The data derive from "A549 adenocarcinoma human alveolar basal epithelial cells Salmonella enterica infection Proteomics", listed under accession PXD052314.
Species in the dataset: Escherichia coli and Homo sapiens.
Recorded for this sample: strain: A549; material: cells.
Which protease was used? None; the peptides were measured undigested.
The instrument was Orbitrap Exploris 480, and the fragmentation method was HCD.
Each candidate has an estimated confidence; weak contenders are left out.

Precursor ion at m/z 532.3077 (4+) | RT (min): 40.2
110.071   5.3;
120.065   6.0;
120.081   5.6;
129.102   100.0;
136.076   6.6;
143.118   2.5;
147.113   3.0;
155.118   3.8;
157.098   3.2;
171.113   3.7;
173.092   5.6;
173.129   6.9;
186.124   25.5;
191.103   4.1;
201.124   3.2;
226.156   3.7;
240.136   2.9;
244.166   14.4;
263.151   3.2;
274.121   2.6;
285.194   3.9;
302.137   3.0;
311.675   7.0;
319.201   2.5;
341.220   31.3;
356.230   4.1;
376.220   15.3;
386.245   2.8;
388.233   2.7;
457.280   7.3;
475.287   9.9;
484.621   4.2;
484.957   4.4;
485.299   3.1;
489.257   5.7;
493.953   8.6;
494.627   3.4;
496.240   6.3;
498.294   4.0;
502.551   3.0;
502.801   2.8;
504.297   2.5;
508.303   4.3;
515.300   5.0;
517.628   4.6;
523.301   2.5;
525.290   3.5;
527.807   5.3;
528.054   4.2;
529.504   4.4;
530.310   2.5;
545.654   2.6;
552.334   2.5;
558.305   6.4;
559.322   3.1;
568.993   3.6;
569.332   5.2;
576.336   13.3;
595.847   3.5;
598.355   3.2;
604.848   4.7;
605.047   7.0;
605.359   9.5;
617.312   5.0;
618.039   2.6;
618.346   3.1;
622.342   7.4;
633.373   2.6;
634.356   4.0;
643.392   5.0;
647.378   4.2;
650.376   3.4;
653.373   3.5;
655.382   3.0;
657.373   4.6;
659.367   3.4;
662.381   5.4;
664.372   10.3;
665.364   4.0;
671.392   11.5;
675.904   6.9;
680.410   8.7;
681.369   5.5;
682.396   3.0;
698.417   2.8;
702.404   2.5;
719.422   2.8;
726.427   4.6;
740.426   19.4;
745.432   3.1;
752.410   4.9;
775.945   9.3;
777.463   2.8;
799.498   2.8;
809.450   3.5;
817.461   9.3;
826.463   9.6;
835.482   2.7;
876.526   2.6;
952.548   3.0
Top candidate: GVKSWLKPRLGQEATVGKAT (confident)
Modifications: none; Chemical formula: C95H160N28O27; Mass error: +0.4 ppm; Explained intensity: 57%; Protein match: ATP-citrate synthase (ACLY, P53396); Taxon: Homo sapiens
Assignments: {"120.065": "y1", "129.102": "a2", "143.118": "int(LG-CO)", "157.098": "b2", "171.113": "int(LG)", "173.092": "y2-H2O", "173.129": "int(TV-CO)", "186.124": "int(GK)", "191.103": "y2", "201.124": "int(TV)", "226.156": "int(KP)", "274.121": "int(SW)", "285.194": "b3", "302.137": "int(EAT)", "319.201": "y3", "356.230": "int(VGKA)", "376.220": "y4", "457.280": "y5-H2O", "475.287": "y5", "493.953": "b13^3", "515.300": "int(KSWL)", "517.628": "b14^3", "527.807": "prec-H2O^4", "528.054": "prec-NH3^4", "530.310": "a5", "558.305": "b5", "576.336": "y6", "643.392": "a6", "647.378": "y7", "653.373": "b6-H2O", "657.373": "y18^3", "664.372": "y13^2", "671.392": "b6", "675.904": "b12^2", "681.369": "int(PRLGQE)", "719.422": "y14-H2O^2", "740.426": "b13^2", "775.945": "b14^2", "817.461": "b15-H2O^2", "826.463": "b15^2"}